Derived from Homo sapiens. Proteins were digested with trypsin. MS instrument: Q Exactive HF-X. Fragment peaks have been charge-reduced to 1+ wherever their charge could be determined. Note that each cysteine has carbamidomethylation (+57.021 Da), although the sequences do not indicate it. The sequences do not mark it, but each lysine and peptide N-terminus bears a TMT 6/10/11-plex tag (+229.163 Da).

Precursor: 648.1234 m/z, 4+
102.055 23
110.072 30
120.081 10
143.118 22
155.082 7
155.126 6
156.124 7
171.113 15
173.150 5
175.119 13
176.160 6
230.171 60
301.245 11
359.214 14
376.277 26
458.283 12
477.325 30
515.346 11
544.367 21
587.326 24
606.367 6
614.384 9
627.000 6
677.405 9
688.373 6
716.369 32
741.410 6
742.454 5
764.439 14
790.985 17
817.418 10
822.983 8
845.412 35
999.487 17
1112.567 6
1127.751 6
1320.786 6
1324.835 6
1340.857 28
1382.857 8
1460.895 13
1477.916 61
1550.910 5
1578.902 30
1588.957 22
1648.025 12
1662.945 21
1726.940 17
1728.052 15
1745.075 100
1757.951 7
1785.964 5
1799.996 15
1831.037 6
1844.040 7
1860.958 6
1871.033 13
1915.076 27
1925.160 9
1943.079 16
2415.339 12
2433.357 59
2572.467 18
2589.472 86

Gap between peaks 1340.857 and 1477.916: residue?
The gap comes to 137.059. The residue that fits is histidine (H), residue mass 137.059.

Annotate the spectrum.
102.055,Imm-E
110.072,Imm-H
175.119,y1
230.171,tag ion
359.214,b1
458.283,b2
515.346,y2-NH3
587.326,b3
688.373,a4
716.369,b4
817.418,a5
845.412,b5
999.487,b7
1112.567,b8
1340.857,y7
1460.895,y8-NH3
1477.916,y8
1648.025,y10
1728.052,y11-NH3
1745.075,y11
2589.472,prec

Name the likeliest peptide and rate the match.
EVEEEPGIHSLKHNKR - very strong

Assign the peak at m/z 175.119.
You are looking at y1 at m/z 175.119, which corresponds to the last residue (R), charge 1+.

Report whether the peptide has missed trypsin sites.
Yes, 2: after K12 and K15.

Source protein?
Hypoxia up-regulated protein 1 (HYOU1, Q9Y4L1), residues 452 to 467.

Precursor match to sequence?
The calculated m/z equals 648.1234; accordingly, the error equals +0.1 ppm.